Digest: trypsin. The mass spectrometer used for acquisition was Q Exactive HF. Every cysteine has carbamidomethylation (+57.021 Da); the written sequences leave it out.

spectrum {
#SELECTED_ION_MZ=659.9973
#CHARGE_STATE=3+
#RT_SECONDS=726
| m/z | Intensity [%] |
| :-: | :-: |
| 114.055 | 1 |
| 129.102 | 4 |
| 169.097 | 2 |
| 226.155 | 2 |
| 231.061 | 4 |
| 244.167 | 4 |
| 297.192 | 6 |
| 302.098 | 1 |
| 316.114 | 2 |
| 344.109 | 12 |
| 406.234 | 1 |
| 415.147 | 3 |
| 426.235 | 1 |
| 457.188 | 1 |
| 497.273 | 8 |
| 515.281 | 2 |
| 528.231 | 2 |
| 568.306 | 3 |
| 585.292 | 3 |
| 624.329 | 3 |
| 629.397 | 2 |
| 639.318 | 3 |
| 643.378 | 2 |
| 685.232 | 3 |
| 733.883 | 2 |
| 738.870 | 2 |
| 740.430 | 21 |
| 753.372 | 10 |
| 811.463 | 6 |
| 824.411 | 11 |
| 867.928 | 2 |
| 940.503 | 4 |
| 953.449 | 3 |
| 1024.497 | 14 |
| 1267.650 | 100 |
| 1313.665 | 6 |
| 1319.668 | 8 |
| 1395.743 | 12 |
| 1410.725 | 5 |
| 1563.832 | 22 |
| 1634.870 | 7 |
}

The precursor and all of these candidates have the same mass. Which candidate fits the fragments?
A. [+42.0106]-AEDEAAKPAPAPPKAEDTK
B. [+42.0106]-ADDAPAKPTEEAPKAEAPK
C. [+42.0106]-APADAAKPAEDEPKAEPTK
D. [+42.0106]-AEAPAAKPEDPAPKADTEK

Chosen: B ([+42.0106]-ADDAPAKPTEEAPKAEAPK).

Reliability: almost certain
Assignments: y2 (244.167), y5 (515.281), y6 (643.378), y7 (740.430), y8 (811.463), y8(2+) (406.234), y9 (940.503), y12 (1267.650), y13 (1395.743), y14(2+) (733.883), y15 (1563.832), y16 (1634.870), b1 (114.055), b3 (344.109), b4 (415.147), b17(2+) (867.928), y1-H2O (129.102), y2-H2O (226.155), y3-H2O (297.192), y4-H2O (426.235), y5-H2O (497.273), a3 (316.114), int. AP (169.097), int. DD (231.061), int. DDA (302.098), int. PTEE (457.188), int. PTEEA (528.231)